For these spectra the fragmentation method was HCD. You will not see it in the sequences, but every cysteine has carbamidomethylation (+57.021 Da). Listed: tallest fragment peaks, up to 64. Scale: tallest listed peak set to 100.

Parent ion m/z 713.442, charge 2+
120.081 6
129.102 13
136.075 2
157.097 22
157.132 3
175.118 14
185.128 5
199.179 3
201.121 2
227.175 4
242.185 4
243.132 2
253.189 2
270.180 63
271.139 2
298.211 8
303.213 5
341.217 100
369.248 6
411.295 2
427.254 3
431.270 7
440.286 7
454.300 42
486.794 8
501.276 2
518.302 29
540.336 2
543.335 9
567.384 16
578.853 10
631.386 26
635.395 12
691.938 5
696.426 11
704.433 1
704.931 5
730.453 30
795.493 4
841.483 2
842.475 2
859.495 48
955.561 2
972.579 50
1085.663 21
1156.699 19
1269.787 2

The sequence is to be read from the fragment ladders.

The precursor sits at m/z 713.442 with charge 2+, so the neutral mass is 1424.869 Da.

From a start of water plus a proton (19.018), the y ions read from the C-terminal end:
y1 175.118: +156.100 = R
y2 303.213: +128.095 = K
y3 431.270: +128.057 = Q
y4 518.302: +87.032 = S
y5 631.386: +113.084 = L/I
y6 730.453: +99.067 = V
y7 859.495: +129.042 = E
y8 972.579: +113.084 = L/I
y9 1085.663: +113.084 = L/I
y10 1156.699: +71.036 = A
y11 1269.787: +113.088 = L/I
Beyond the last y ion, up to the whole peptide (MH+): 156.09 = a gap, perhaps R, or G + V

b ladder (N-terminus first), start = proton (1.007):
b 157.097: +156.090 = a gap, perhaps R, or G + V
b 270.180: +113.083 = L/I
b 341.217: +71.037 = A
b 454.300: +113.083 = L/I
b 567.384: +113.084 = L/I
b 696.426: +129.042 = E
b 795.493: +99.067 = V

Putting the steps together: <156.090>LALLEVLSQKR. This is not a full sequence. I and L are not distinguished.

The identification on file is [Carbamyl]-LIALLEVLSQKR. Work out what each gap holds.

[Carbamyl]-L accounts for the 156.090 gap (calc. 156.090).
Peptide mass: 1424.871 Da (calculated).

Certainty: 0.99
Interpreted peaks:
ion	m/z
a1+	129.102
b1+	157.097
internal-IA-CO	157.132
y1+	175.118
internal-IA	185.128
internal-LL-CO	199.179
internal-LS	201.121
internal-LL	227.175
a2+	242.185
internal-LE	243.132
b2+	270.180
internal-IAL	298.211
y2+	303.213
b3+	341.217
internal-IALL	411.295
internal-ALLE	427.254
y3+	431.270
b4+	454.300
y8++	486.794
y4-NH3+	501.276
y4+	518.302
y9++	543.335
b5+	567.384
y10++	578.853
y5+	631.386
y11++	635.395
b6+	696.426
p-H2O++	704.433
p-NH3++	704.931
y6+	730.453
b7+	795.493
y7-H2O+	841.483
y7-NH3+	842.475
y7+	859.495
y8-NH3+	955.561
y8+	972.579
y9+	1085.663
y10+	1156.699
y11+	1269.787